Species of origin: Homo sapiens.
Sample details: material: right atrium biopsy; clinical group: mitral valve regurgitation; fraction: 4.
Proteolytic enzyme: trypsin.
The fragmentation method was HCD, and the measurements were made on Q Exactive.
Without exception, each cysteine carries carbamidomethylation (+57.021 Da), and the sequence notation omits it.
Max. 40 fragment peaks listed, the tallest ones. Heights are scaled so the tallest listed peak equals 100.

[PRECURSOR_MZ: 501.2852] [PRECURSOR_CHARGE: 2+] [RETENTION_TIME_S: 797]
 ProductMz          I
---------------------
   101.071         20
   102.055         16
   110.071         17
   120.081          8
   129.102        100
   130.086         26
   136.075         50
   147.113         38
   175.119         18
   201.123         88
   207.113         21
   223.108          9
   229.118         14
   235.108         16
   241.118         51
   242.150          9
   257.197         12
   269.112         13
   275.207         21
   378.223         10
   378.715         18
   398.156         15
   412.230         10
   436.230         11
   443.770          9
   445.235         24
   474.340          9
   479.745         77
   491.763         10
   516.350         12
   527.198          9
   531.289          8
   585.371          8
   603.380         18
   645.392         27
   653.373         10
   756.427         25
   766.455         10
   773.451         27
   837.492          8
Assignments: 147.113 y1 +K, 275.207 y2 +K, 516.350 y4 +LQ, 645.392 y5 +E, 773.451 y6 +Q, 443.770 y7²⁺ +L, 229.118 b2 +DL, 129.102 y1-H2O, 130.086 y1-NH3, 257.197 y2-H2O, 756.427 y6-NH3, 378.223 y6-H2O²⁺, 378.715 y6-NH3²⁺, 201.123 a2, 101.071 imm(Q), 102.055 imm(E)
Suggested sequence: DLQELQKK, 99%
Modified residues: none; Error: +0.5 ppm; Bond coverage: 6 of 7; From protein: Lipid droplet assembly factor 1 (LDAF1, Q96B96); Neutral mass: 1000.556 Da